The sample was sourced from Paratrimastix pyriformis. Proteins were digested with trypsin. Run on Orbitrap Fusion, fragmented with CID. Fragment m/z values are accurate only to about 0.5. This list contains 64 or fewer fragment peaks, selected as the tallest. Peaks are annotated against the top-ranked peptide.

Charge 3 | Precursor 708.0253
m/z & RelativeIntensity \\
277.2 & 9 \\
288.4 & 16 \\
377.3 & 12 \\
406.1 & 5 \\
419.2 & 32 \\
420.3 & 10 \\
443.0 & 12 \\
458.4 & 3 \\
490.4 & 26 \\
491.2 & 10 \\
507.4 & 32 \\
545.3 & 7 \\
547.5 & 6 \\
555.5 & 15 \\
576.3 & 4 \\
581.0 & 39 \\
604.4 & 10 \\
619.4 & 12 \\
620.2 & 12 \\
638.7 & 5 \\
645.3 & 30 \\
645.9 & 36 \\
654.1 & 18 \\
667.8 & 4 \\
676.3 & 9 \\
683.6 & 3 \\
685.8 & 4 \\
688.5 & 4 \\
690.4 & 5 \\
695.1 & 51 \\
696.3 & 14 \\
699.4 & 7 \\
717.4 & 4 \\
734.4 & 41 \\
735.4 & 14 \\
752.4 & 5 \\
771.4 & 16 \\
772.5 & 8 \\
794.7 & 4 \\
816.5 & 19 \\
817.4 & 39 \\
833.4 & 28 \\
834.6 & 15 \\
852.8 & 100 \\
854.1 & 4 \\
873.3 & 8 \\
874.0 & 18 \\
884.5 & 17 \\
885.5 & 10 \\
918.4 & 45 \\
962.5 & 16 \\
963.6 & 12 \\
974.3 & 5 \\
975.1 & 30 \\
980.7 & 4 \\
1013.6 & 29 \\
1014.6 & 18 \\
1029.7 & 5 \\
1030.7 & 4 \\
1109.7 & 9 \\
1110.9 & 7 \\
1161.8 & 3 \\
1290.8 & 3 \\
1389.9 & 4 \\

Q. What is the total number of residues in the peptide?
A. Length: 16 residues.

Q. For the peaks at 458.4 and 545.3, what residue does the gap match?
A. Difference 86.9, in line with serine (S) (residue mass 87.0).

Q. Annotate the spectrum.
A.
  288.4 y2
  419.2 y3
  420.3 y3 M+1
  458.4 b2
  490.4 y4
  491.2 y4 M+1
  507.4 b7^2
  545.3 b3
  555.5 y9^2
  581.0 b8^2
  619.4 y5
  645.3 b9^2
  676.3 y11^2
  685.8 b10-18^2
  695.1 b10^2
  734.4 y6
  735.4 y6 M+1
  752.4 b11^2
  771.4 b5
  772.5 b5 M+1
  833.4 y7
  834.6 y7 M+1
  852.8 b13^2
  884.5 b6
  885.5 b6 M+1
  918.4 b14^2
  962.5 y8
  963.6 y8 M+1
  1013.6 b7
  1014.6 b7 M+1
  1109.7 y9
  1110.9 y9 M+1

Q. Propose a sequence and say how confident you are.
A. (tmt)-VESPEIEFEVDEAMLR 99%

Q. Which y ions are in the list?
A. y2, y3, y4, y5, y6, y7, y8, y9 and y11.